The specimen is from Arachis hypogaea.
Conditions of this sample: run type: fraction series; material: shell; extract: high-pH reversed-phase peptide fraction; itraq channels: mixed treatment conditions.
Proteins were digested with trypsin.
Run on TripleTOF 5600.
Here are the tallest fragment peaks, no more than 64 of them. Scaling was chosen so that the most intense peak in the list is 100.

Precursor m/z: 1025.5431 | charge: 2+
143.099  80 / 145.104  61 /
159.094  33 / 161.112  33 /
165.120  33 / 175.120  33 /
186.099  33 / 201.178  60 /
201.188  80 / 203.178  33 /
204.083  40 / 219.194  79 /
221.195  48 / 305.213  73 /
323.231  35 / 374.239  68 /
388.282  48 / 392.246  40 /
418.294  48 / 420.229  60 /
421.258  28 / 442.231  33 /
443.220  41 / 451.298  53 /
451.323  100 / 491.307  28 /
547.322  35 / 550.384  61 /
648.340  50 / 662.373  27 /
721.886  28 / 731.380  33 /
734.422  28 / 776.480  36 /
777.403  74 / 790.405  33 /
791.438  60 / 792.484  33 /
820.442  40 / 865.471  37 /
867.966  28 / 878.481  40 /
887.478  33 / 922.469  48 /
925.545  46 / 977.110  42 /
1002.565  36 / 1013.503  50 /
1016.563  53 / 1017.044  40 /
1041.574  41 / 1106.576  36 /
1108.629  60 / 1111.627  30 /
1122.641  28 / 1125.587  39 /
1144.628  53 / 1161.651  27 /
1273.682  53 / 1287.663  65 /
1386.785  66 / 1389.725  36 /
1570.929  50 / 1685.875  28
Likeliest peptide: [iTRAQ8plex]-SVGNDEAALVNEASLTR (99%)
Formula: C78[13C]7H144N25[15N]O32
Calculated monoisotopic mass: 2049.0645 Da
Error: +3.5 ppm
Matched intensity: 18%
Bonds covered: 9 of 16
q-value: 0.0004
Observed mass: 2049.072 Da
Labelled peaks:
y1: 175.12
whole tag: 305.21
b1: 392.25
b2: 491.31
y5: 547.32
b4: 662.37
b5: 777.40
y7: 790.41
y9: 1002.57
p-NH3^2: 1017.04
y11: 1144.63
y12: 1273.68